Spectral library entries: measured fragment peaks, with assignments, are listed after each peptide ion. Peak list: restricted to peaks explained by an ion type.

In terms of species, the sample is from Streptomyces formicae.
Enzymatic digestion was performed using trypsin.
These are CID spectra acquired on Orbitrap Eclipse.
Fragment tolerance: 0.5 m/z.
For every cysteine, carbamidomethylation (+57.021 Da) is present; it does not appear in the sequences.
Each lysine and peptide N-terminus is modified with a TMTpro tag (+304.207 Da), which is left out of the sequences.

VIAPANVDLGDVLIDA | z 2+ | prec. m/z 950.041
• (1581.83 154) "b13"
• (1495.70 313) "y15"
• (1468.77 728) "b12"
• (1382.70 444) "y14"
• (1369.72 181) "b11"
• (1312.51 132) "y13 isotope"
• (1311.70 999) "y13"
• (1254.72 149) "b10"
• (1197.67 723) "b9"
• (1084.55 314) "b8"
• (969.54 452) "b7"
• (930.47 205) "y9"
• (912.44 192) "y9-H2O"
• (870.43 147) "b6"
• (815.37 150) "y8"
• (685.42 442) "b4"
• (588.35 823) "b3"
• (517.41 580) "b2"
• (431.35 415) "y4"
• (404.24 260) "b1"
Confidence: 99%

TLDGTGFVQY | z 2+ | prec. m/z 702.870
• (1223.65 23) "b9"
• (1096.61 129) "b8 isotope"
• (1095.65 999) "b8"
• (1077.58 94) "b8-H2O"
• (997.50 83) "b7 isotope"
• (996.55 691) "b7"
• (978.49 43) "b7-H2O"
• (886.37 40) "y8"
• (849.48 158) "b6"
• (792.54 141) "b5"
• (771.38 37) "y7"
• (693.93 202) "prec-H2O++"
• (691.29 27) "b4"
• (634.37 64) "b3"
• (556.31 29) "y4"
• (539.29 114) "y4-NH3"
• (519.43 55) "b2"
• (409.28 186) "y3"
• (392.26 25) "y3-NH3"
• (310.14 297) "y2"
• (292.08 152) "y2-H2O"
Confidence: 99%